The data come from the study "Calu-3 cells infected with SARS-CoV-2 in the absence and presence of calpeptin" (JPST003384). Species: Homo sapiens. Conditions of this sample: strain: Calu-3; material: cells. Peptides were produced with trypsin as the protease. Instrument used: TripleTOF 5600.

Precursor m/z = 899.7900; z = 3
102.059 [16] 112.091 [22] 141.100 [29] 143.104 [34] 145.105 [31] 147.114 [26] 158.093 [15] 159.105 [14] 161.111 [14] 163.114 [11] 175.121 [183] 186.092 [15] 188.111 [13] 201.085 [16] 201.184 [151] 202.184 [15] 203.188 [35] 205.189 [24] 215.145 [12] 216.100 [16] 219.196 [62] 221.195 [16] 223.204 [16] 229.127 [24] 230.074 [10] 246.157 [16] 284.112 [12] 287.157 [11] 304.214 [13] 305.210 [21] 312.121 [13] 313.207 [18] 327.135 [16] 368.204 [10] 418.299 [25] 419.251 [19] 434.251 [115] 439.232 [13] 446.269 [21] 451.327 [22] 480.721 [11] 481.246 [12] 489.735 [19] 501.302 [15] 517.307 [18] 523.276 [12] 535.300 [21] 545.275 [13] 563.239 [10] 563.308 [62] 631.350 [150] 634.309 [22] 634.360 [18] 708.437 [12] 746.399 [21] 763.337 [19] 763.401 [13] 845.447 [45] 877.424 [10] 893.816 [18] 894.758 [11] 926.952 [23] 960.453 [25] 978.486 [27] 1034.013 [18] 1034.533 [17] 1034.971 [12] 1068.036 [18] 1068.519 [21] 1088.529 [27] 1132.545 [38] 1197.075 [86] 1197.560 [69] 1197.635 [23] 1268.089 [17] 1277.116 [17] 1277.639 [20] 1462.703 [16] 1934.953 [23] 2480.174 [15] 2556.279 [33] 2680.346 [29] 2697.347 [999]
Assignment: [iTRAQ8plex]-EEAENTLQSFRQDVDNASLAR (prob. 90%)
Calculated monoisotopic mass: 2696.3309 Da | Mass error: +6.4 ppm | Explained intensity: 58% | Cleavages seen: 12 of 20 | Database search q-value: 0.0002 | From protein: Vimentin (VIM, P08670) | Taxon: Homo sapiens | Stretches of unproven order: A3-E4, L7-R11, Q12-D13, V14-D15, S18-L19
Ions assigned:
158.093  y1-NH3+
175.121  y1+
229.127  y2-NH3+
246.157  y2+
305.210  whole tag
434.251  b1+
446.269  y4+
517.307  y5+
535.300  a2+
563.308  b2+
631.350  y6+
845.447  y8+
877.424  b5+
926.952  b13++
960.453  b6-H2O+
978.486  b6+
1034.013  b15++
1068.036  y19++
1088.529  y10+
1132.545  y20++
1934.953  y17+
2697.347  parent+